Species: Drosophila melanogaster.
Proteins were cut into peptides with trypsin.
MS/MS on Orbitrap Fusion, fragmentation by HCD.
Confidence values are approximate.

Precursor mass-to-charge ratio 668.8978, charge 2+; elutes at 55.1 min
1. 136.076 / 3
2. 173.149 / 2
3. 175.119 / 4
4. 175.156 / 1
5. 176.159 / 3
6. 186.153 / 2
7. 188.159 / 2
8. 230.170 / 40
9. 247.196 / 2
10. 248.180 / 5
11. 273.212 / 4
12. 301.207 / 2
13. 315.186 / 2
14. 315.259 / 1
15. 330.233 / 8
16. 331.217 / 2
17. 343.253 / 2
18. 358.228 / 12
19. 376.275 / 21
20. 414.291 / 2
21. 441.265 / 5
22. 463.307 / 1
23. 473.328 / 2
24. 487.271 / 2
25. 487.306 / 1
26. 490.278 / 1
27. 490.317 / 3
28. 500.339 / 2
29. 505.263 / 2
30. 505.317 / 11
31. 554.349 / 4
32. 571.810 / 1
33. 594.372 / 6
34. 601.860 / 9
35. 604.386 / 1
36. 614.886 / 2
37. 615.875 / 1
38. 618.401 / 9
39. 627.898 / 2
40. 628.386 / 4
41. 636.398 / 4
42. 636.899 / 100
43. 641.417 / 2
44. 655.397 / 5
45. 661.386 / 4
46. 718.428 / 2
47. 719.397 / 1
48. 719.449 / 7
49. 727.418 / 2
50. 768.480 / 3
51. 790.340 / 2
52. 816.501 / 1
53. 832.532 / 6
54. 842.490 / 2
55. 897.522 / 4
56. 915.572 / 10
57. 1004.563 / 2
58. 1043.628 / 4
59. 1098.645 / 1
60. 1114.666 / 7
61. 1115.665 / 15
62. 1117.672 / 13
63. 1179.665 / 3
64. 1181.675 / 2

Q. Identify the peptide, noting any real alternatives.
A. (+229.16)-QM(+15.99)LTLEK(+229.16) - 0.99

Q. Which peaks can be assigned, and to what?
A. 376.275 (y1) | 505.317 (y2) | 618.401 (y3) | 719.449 (y4) | 832.532 (y5) | 358.228 (b1) | 505.263 (b2) | 719.397 (b4) | 487.306 (y2-H2O) | 915.572 (y6-CH4SO) | 441.265 (b2-CH4SO) | 554.349 (b3-CH4SO) | 655.397 (b4-CH4SO) | 768.480 (b5-CH4SO) | 897.522 (b6-CH4SO) | 330.233 (a1) | 636.899 (parent-CH4SO 2+) | 230.170 (whole tag)

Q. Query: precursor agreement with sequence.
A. The calculated m/z is 668.8992, so the error is -2.0 ppm.

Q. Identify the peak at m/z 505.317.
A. For m/z 505.317, the assignment is y2: the last 2 residues (EK), charge 1+.

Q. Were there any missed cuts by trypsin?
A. No.